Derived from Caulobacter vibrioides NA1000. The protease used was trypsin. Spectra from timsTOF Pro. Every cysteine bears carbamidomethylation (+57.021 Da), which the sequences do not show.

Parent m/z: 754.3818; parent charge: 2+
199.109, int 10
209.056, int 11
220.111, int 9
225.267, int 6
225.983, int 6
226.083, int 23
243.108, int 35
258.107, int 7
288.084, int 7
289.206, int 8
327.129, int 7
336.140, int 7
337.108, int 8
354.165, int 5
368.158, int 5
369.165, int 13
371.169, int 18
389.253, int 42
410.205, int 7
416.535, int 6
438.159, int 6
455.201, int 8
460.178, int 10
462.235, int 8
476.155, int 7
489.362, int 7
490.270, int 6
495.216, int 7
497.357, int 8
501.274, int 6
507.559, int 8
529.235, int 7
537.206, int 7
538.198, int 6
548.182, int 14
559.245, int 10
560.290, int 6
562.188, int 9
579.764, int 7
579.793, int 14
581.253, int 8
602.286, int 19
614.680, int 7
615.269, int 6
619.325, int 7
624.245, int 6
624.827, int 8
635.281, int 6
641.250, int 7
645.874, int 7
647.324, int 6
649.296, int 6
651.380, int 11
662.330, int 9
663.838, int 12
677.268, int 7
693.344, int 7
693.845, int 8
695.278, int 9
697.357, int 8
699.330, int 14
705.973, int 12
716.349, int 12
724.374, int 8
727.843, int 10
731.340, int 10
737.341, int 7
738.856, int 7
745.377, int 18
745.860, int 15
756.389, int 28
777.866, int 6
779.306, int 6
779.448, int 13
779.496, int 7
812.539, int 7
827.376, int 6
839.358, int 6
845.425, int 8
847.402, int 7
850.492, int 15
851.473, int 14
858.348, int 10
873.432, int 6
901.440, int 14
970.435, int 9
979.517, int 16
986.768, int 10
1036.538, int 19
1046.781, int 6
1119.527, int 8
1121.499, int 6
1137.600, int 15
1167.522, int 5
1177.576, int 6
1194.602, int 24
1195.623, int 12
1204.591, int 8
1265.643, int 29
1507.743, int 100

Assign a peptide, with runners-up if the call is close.
NQAGTGEAQYVTIR (firm)

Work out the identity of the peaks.
389.25 y3
651.38 y5
779.45 y6
850.49 y7
979.52 y8
490.27 y8^2+
1036.54 y9
1137.60 y10
1194.60 y11
1265.64 y12
697.36 y13^2+
243.11 b2
371.17 b4
529.24 b6
1119.53 b11
560.29 y10-H2O^2+
1177.58 y11-NH3
226.08 b2-NH3
641.25 b7-NH3
839.36 b9-H2O
745.38 p-H2O^2+
745.86 p-NH3^2+
1507.74 p
258.11 internal GEA
462.24 internal AQYV

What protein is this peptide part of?
TonB-dependent receptor (CCNA_00598, A0A0H3C5U6), residues 117 to 130.

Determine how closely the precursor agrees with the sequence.
That is an error of +4.2 ppm, since the calculated m/z is 754.3786.

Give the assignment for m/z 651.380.
The peak at m/z 651.380 is the ion y5, which here means the last 5 residues (YVTIR), charge 1+.